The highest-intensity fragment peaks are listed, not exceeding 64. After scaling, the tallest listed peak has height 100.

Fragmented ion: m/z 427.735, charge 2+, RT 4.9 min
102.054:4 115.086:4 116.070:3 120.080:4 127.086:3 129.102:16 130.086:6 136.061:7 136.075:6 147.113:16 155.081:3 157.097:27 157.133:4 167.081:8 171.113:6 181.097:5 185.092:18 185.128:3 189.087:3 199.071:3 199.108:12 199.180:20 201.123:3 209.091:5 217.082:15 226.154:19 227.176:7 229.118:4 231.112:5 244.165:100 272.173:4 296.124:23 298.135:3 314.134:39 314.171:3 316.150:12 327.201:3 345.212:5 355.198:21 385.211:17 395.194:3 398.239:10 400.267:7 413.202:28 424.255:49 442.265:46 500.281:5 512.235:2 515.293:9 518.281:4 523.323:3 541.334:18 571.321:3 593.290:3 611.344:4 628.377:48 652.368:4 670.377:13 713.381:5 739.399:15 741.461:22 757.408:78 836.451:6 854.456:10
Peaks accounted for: {"y1 +K": 147.113, "y2 +P": 244.165, "y5 +SPL": 541.334, "b3 +EPS": 314.134, "y1-H2O": 129.102, "y1-NH3": 130.086, "y2-H2O": 226.154, "y5-H2O": 523.323, "y6-NH3": 611.344, "b2-H2O": 209.091, "b3-H2O": 296.124, "b6-H2O": 593.290, "a1": 102.054, "a2": 199.108, "precursor": 854.456, "internal-SSPL": 385.211}
ID: EPSSPLPK
Confidence: 80%
Not ruled out: PSTPDLPK, 5%
The evidence is split between these peptides.

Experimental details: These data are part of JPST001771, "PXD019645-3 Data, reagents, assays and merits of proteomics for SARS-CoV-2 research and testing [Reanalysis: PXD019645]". Experimental condition: material: cells. For digestion, trypsin was used. Run on Orbitrap Fusion Lumos.